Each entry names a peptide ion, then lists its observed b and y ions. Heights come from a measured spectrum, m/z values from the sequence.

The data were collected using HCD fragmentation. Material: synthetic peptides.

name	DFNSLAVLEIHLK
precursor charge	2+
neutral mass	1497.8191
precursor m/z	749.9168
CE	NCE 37
#Peak m/z	Height	Annotation
397.256	100.0	y3
922.572	79.0	y8
263.103	72.0	b2
752.466	55.0	y6
851.535	44.0	y7
510.340	40.0	y4
639.382	31.0	y5
377.146	30.0	b3
464.178	30.0	b4
1035.656	23.0	y9
260.197	22.0	y2
1122.688	17.0	y10
147.113	12.0	y1
1236.731	10.0	y11
648.299	6.0	b6
$$$$

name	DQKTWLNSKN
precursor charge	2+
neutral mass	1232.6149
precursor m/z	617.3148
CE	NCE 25
#Peak m/z	Height	Annotation
559.801	100.0	y9(2+)
551.288	76.0	b9(2+)
862.442	50.0	y7
244.093	43.0	b2
495.772	34.0	y8(2+)
133.061	29.0	y1
761.394	29.0	y6
462.231	26.0	y4
990.537	23.0	y8
575.315	20.0	y5
772.399	20.0	b6
348.188	19.0	y3
473.235	19.0	b4
973.474	16.0	b8
372.188	15.0	b3
659.315	11.0	b5
886.442	11.0	b7
261.156	10.0	y2
1101.569	3.0	b9
$$$$

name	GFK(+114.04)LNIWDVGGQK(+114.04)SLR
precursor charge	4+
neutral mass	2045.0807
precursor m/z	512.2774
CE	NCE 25
#Peak m/z	Height	Annotation
630.328	100.0	y10(2+)
537.289	65.0	y9(2+)
674.362	42.0	b5
430.241	39.0	y7(2+)
479.775	37.0	y8(2+)
859.474	32.0	y7
787.446	31.0	b6
375.235	14.0	y3
686.870	14.0	y11(2+)
420.555	13.0	y10(3+)
447.235	13.0	b3
614.671	13.0	y14(3+)
560.319	11.0	b4
617.373	11.0	y4
802.453	9.0	y6
958.543	9.0	y8
401.730	7.0	y6(2+)
175.119	6.0	y1
1073.570	6.0	y9
458.249	5.0	y11(3+)
205.097	4.0	b2
288.203	4.0	y2
337.685	4.0	b5(2+)
373.219	4.0	y5(2+)
487.266	4.0	b7(2+)
743.892	4.0	y12(2+)
745.432	4.0	y5
309.190	3.0	y4(2+)
394.227	3.0	b6(2+)
622.825	3.0	b10(2+)
544.780	2.0	b8(2+)
663.694	2.0	y15(3+)
1088.552	2.0	b8
496.264	1.0	y12(3+)
533.958	1.0	y13(3+)
800.434	1.0	y13(2+)
$$$$

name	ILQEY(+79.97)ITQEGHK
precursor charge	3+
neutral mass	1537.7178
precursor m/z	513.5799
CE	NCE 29
#Peak m/z	Height	Annotation
699.342	100.0	y6
713.324	65.0	y11(2+)
470.236	49.0	y4
227.175	47.0	b2
656.782	36.0	y10(2+)
598.294	34.0	y5
341.193	33.0	y3
147.113	30.0	y1
592.753	29.0	y9(2+)
812.426	29.0	y7
1184.498	27.0	y9
1055.456	22.0	y8
727.306	21.0	b5
528.232	14.0	y8(2+)
284.172	11.0	y2
350.175	5.0	y6(2+)
355.234	5.0	b3
484.277	4.0	b4
840.390	4.0	b6
299.651	3.0	y5(2+)
696.813	3.0	b11(2+)
$$$$